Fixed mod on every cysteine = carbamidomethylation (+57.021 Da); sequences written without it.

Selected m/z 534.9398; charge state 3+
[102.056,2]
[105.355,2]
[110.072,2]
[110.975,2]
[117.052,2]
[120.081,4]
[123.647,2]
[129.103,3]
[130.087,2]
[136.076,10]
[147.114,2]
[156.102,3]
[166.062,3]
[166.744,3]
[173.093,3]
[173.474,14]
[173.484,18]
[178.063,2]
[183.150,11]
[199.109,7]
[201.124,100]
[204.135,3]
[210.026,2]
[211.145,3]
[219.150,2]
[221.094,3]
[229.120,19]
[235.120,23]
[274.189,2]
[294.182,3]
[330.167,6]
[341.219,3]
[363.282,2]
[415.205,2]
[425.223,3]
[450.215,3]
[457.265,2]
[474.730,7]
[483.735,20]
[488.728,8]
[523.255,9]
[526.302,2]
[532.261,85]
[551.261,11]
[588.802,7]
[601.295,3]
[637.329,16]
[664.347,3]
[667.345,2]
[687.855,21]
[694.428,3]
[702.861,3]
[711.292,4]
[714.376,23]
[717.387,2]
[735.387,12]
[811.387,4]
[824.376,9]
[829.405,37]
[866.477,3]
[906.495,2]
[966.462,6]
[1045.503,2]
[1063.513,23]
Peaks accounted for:
- 147.114: y1 +K
- 341.219: y3 +PP
- 714.376: y6 +GCR
- 829.405: y7 +N[Deamidated]
- 415.205: y7^2+
- 966.462: y8 +H
- 483.735: y8^2+
- 1063.513: y9 +P
- 532.261: y9^2+
- 588.802: y10^2+ +I
- 637.329: y11^2+ +P
- 425.223: y11^3+
- 687.855: y12^2+ +T
- 229.120: b2 +DI
- 330.167: b3 +T
- 129.103: y1-H2O
- 130.087: y1-NH3
- 735.387: y13-H2O^2+
- 201.124: a2
- 183.150: internal PI-CO
- 199.109: internal TP
- 211.145: internal PI
- 235.120: internal PH
- 110.072: imm. H
Peptide: DITPIPHN[Deamidated]GCRPPK
Probability correct: 0.99
Precursor mass error: -0.5 ppm
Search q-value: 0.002

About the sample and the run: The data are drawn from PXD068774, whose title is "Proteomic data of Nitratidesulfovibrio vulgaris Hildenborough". The sample analysed here came from Nitratidesulfovibrio vulgaris str. Hildenborough. The study examines how the sulfonamide antibiotic sulfamethoxazole (SMX) affects the physiology and proteome of the sulfate-reducing bacterium Nitratidesulfovibrio vulgaris Hildenborough, which transforms SMX anaerobically. Triplicate cultures grown on hydrogen plus acetate with sulfate, with or without 100 µM SMX, and SMX cultures grown with lactate and sulfate were harvested in stationary phase for label-free shotgun proteomics. Experimental condition: strain: Hildenborough DSM 644; material: whole cell pellet; treatment: no sulfamethoxazole; dose: 0 µM; medium: hydrogen, acetate, sulfate; time: day 31, late stationary phase; extract: tryptic digest of crude extract. Digestion: trypsin. Fragmentation: HCD; instrument: Orbitrap Fusion.